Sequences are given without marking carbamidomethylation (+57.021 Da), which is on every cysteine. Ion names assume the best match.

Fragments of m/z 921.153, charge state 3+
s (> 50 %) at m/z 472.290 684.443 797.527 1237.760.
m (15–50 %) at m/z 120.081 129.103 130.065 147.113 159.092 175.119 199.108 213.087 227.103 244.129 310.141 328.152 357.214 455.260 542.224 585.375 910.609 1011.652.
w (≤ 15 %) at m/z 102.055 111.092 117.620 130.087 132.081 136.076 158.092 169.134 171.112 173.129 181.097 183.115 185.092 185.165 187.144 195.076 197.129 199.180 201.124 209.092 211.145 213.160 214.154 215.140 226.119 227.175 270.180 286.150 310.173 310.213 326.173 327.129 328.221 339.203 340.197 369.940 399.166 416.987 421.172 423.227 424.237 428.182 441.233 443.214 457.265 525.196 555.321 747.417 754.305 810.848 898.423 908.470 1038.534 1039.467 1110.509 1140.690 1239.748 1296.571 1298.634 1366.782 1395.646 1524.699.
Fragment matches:
ion	m/z
E immonium	102.055
y1-17	158.092
W immonium	159.092
SI-28 internal	173.129
y1	175.119
SI-18 internal	183.115
PS internal	185.092
LV-28 internal	185.165
TI-28 internal	187.144
TI-18 internal	197.129
IL-28 internal	199.180
SI internal	201.124
IP internal	211.145
PD internal	213.087
LV internal	213.160
TI internal	215.140
b2-18	226.119
b2-17	227.103
IL internal	227.175
b2	244.129
PET-18 internal	310.141
VIP internal	310.213
VEP internal	326.173
NPD internal	327.129
PET internal	328.152
TIL internal	328.221
b3-18	339.203
b3	357.214
PDW internal	399.166
PETI internal	441.233
y4-17	455.260
ETIL internal	457.265
y4	472.290
PESNN internal	542.224
y5	585.375
y6	684.443
y7	797.527
b8	898.423
y8	910.609
y9	1011.652
b10	1110.509
y10	1140.690
y11	1237.760
b11	1296.571
y12	1366.782
b12	1395.646
b13	1524.699
Proposed sequence: DKIPESNNPDWVEPETILVIPSIR 0.99
Chemical formula: C124H197N31O40; Calculated monoisotopic mass: 2760.4334 Da; Matched intensity: 75%; Backbone bonds with an ion: 15 of 23; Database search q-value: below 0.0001; Neutral mass: 2760.437 Da

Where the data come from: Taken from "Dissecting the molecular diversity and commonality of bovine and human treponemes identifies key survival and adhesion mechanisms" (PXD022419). The sample: material: cell pellet. Proteins were subjected to digestion with trypsin. Run on Q Exactive.